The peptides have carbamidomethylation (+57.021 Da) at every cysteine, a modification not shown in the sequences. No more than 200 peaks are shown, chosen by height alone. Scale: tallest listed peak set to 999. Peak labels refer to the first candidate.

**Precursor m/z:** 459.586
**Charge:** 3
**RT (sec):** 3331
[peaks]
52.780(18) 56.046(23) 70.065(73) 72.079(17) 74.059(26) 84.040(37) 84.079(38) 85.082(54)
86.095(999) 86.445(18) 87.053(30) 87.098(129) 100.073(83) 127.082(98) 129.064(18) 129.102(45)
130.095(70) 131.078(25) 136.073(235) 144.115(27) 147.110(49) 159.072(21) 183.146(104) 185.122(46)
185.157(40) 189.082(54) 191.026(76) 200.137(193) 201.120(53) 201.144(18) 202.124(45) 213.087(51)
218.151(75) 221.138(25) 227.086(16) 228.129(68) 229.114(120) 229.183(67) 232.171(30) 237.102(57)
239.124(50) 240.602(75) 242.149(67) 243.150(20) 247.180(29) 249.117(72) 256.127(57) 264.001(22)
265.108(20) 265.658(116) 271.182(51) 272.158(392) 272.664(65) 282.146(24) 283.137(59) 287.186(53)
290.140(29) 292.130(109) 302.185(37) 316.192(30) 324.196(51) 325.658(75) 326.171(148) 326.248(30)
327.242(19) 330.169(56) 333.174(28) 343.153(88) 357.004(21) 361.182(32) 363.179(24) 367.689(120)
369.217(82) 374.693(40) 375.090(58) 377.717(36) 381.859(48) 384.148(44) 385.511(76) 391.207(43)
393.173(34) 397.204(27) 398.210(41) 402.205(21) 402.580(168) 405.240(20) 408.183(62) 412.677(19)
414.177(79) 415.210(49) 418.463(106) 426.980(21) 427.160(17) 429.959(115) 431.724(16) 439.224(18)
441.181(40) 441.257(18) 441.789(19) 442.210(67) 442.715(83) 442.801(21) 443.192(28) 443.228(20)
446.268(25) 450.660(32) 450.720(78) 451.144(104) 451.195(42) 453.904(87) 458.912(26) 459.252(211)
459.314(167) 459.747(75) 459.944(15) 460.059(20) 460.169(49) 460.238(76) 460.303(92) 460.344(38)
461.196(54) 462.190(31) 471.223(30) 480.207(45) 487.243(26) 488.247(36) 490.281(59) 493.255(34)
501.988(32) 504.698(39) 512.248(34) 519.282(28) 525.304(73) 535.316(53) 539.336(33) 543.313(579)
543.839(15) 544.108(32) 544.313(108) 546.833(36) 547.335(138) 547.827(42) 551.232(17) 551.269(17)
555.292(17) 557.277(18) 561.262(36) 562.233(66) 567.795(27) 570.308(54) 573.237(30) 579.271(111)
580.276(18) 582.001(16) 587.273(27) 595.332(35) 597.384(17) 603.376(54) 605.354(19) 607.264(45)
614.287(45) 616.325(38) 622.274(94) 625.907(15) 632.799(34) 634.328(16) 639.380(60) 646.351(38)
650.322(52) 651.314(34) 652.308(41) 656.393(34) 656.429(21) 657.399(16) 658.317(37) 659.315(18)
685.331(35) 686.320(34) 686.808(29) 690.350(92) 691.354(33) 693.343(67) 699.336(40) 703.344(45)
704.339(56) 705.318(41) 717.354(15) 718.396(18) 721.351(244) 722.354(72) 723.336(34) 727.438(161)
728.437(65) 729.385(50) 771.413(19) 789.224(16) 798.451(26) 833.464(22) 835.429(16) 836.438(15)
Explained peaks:
147.110	y1 +K
74.059	y1 2+
218.151	y2 +A
333.174	y3 +D
446.268	y4 +L
543.313	y5 +P
272.158	y5 2+
656.393	y6 +L
727.438	y7 +A
480.207	b4
579.271	b5 +V
650.322	b6 +A
721.351	b7 +A
129.102	y1-H2O
200.137	y2-H2O
201.120	y2-NH3
525.304	y5-H2O
639.380	y6-NH3
462.190	b4-H2O
561.262	b5-H2O
703.344	b7-H2O
704.339	b7-NH3
453.904	parent-NH3 3+
242.149	int(VAA)
326.171	int(PLD)
393.173	int(TYQ)
397.204	int(PLDA)
70.065	imm P
72.079	imm V
86.095	imm L/I
136.073	imm Y
87.098	imm L/I isotope
243.150	int(VAA) isotope
544.313	y5 isotope
580.276	b5 isotope
657.399	y6 isotope
722.354	b7 isotope
728.437	y7 isotope
Peptide candidates:
#1 STYQVAALPLDAK	0.99
Modifications: none | Molecular formula: C62H101N15O20 | Explained intensity: 38% | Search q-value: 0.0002 | From protein: Uncharacterized protein (L484_017847, W9R0G1) | Position in protein: 166-178

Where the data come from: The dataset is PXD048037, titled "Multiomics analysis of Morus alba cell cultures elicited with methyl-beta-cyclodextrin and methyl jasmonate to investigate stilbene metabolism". Organism of origin: Morus alba. Experimental condition: material: suspension culture cells; extract: total protein, phenol extraction, tryptic digest. Protease: trypsin. Instrument and fragmentation method: 6550 iFunnel Q-TOF LC/MS, CID.